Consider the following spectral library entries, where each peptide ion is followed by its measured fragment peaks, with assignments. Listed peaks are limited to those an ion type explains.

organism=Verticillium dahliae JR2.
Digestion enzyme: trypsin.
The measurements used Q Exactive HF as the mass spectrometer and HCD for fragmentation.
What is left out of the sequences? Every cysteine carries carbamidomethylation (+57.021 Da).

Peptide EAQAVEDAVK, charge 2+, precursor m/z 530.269
<pre>
	84.045 30 immonium E-H2O
	84.081 25 immonium K-NH3
	101.072 52 immonium Q
	102.056 7 a1
	129.103 42 y1-H2O
	130.086 5 y1-NH3
	143.118 12 int(AV-CO)
	147.113 32 y1
	171.113 4 int(AV)
	173.093 30 a2
	183.077 45 b2-H2O
	200.104 25 int(AQ)
	201.087 5 b2
	246.181 18 y2
	271.140 4 int(AQA)
	286.139 4 int(DAV)
	311.136 100 b3-H2O
	316.114 15 int(EDA)
	317.219 21 y3
	329.146 6 b3
	330.686 4 y6++
	344.144 12 int(VED)
	382.172 28 b4-H2O
	415.181 19 int(AVED)
	421.225 26 y8-H2O++
	432.247 26 y4
	543.276 3 y5-H2O
	561.286 69 y5
	660.357 53 y6
	731.391 69 y7
	842.424 13 y8-NH3
	859.458 5 y8
</pre>
Estimated confidence: secure

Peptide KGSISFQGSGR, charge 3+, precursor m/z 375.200
<pre>
	84.045 23 immonium Q-NH3
	84.082 26 immonium K-NH3
	86.097 29 immonium L/I
	101.071 11 immonium Q
	112.087 4 immonium R-NH3
	120.081 100 immonium F
	145.061 3 int(GS)
	158.093 11 y1-NH3
	175.119 16 y1
	186.125 2 b2
	215.114 5 y2-NH3
	232.141 7 y2
	243.625 6 y5-H2O++
	255.145 3 b3-H2O
	273.157 5 b3
	319.174 9 y3
	358.185 3 y4-H2O
	358.245 4 a4
	359.164 4 y4-NH3
	368.229 2 b4-H2O
	386.240 8 b4
	445.277 5 a5
	455.262 15 b5-H2O
	473.272 12 b5
	486.239 4 y5-H2O
	487.227 28 y5-NH3
	504.254 13 y5
	592.344 2 a6
	620.345 5 b6
</pre>
Estimated confidence: secure

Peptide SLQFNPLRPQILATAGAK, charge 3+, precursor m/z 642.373
<pre>
	147.113 16 y1
	173.129 100 a2
	200.140 3 y2-H2O
	201.124 24 b2
	218.150 15 y2
	242.149 13 int(LQ)
	248.139 15 int(QF-CO)
	258.146 4 y3-NH3
	275.171 23 y3
	276.134 4 int(QF)
	329.180 25 b3
	346.208 16 y4
	367.245 4 int(PLR)
	447.255 15 y5
	481.284 3 int(NPLR)
	518.296 12 y6
	563.339 14 y11++
	631.377 12 y7
	659.898 5 y13-NH3++
	668.410 82 y13++
	725.433 47 y14++
	730.917 3 b13-H2O++
	731.418 4 b13-NH3++
	744.459 5 y8
	798.965 71 y15++
	854.478 16 b16++
	862.989 29 y16++
	969.566 17 y10
</pre>
Estimated confidence: secure

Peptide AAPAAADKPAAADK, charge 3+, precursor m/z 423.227
<pre>
	115.087 39 a2
	129.103 100 y1-H2O
	130.086 23 y1-NH3
	141.103 50 int(AP-CO)
	143.082 28 b2
	147.113 34 y1
	169.098 45 int(AP)
	214.121 4 int(AAA)
	240.134 42 b3
	244.129 6 y2-H2O
	262.139 14 y2
	283.176 7 a4
	286.656 23 y6++
	311.171 14 b4
	329.146 5 int(AAAD)
	333.178 7 y3
	341.182 5 int(DKP)
	350.701 4 y7++
	375.869 23 y12+++
	404.214 20 y4
	426.200 31 int(PAAAD)
	475.250 21 y5
	479.252 31 y10++
	514.773 39 y11++
	554.292 18 y6-H2O
	563.298 22 y12++
	572.305 70 y6
	700.398 5 y7
	815.419 13 y8
	886.456 15 y9
	957.495 14 y10
	1028.526 6 y11
</pre>
Estimated confidence: secure

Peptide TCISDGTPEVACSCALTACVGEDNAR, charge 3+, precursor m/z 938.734
<pre>
	227.103 13 int(PE)
	262.086 33 b2
	326.173 7 int(PEV)
	360.199 32 y3
	375.174 8 b3
	475.225 14 y4
	661.290 82 y6
	717.290 27 b7-H2O
	735.303 21 b7
	760.362 30 y7
	903.364 8 y8-NH3
	920.390 77 y8
	961.381 11 b9
	991.433 67 y9
	1092.474 100 y10
	1113.478 11 b11-H2O
	1205.555 42 y11
	1276.590 12 y12
</pre>
Estimated confidence: secure

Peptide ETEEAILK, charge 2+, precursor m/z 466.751
<pre>
	74.061 19 immonium T
	84.045 32 immonium E-H2O
	84.082 23 immonium K-NH3
	86.097 64 immonium L/I
	102.056 53 a1
	129.103 49 y1-H2O
	130.086 33 y1-NH3
	147.113 83 y1
	203.103 19 a2
	213.087 36 b2-H2O
	231.098 7 b2
	242.187 7 y2-H2O
	260.197 100 y2
	312.120 19 int(EEA-H2O)
	314.172 8 int(EAI)
	330.130 20 int(EEA)
	342.131 17 b3-H2O
	373.281 21 y3
	443.217 6 int(EEAI)
	444.318 43 y4
	471.172 23 b4-H2O
	542.209 7 b5-H2O
	555.352 8 y5-H2O
	573.365 34 y5
	684.396 19 y6-H2O
	702.399 31 y6
</pre>
Estimated confidence: secure